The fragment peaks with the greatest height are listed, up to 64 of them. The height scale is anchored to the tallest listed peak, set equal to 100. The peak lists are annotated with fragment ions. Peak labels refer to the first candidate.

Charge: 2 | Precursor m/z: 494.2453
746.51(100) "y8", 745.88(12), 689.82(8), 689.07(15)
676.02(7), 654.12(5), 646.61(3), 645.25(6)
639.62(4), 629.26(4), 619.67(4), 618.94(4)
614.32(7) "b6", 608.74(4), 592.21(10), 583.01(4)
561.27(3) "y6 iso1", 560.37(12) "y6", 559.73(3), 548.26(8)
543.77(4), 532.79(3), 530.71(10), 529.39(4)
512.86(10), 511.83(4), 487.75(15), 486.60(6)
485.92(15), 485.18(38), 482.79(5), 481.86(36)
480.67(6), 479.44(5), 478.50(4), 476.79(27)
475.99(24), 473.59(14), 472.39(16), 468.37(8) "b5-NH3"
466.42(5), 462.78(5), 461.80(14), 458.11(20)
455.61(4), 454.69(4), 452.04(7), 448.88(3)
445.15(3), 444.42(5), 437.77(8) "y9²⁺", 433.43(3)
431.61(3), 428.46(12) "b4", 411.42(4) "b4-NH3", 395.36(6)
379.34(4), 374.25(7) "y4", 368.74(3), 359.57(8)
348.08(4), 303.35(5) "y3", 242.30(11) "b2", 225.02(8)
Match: LQGEGEAGAR
Conf.: confident
Alternatives: none close
Mods: none
Chemical formula: C39H66N14O16
Monoisotopic mass: 986.4781 Da
Mass error: -2.1 ppm
Intensity explained: 28%
Backbone bonds with an ion: 5 of 9
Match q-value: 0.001
Source protein: Chaperone protein DnaJ (dnaJ, Q1MN12)
Species: Rhizobium johnstonii
Neutral mass: 986.476 Da
Residues whose order the peaks leave open: G3-E4, G5-E6, G8-R10

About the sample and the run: This one is from Rhizobium johnstonii 3841. Sample conditions: strain: 3841; material: bacterial cells (nodule bacteroids mixed with free-living cells); mix: unlabelled pea nodule bacteroids vs 15N-labelled free-living cells (AMS with succinate). Proteins were subjected to digestion with trypsin. Which instrument and fragmentation? LTQ Orbitrap and CID. MS2 resolution: low (0.5 m/z tolerance).